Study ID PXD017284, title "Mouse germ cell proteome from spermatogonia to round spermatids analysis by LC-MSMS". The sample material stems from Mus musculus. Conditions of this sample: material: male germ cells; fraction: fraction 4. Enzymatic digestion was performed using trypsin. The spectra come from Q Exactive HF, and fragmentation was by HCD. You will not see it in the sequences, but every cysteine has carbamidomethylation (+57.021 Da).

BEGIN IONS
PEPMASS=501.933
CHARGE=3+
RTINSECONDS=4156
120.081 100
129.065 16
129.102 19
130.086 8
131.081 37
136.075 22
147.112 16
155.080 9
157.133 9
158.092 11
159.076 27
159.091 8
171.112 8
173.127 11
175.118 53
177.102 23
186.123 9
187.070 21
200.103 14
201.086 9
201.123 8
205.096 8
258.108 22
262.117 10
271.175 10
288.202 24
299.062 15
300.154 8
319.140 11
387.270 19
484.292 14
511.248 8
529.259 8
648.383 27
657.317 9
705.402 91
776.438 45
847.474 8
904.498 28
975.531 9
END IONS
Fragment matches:
immonium F 120.081
y6 705.402
y1 175.118
y7 776.438
a2 131.081
y9 904.498
b2 159.076
y5 648.383
y2 288.202
internal GF-CO 177.102
internal GEA 258.108
internal GE 187.070
y3 387.270
internal AG 129.065
internal AAG 200.103
internal GFN 319.140
y1-NH3 158.092
internal FN 262.117
y2-NH3 271.175
b8 657.317
y10 975.531
internal EA 201.086
b6-H2O 511.248
internal LGE 300.154
internal LG 171.112
b6 529.259
internal GF 205.096
y8 847.474
Proposed peptides:
* SALGEAAGAAGFNVLR, probability 0.99
Modified residues: none; Chemical formula: C65H106N20O21; Calculated mass: 1502.7841 Da; Explained intensity: 82%; Backbone bonds with an ion: 10 of 15; Order taken from the database: S1-A2, L3-A6, F12-N13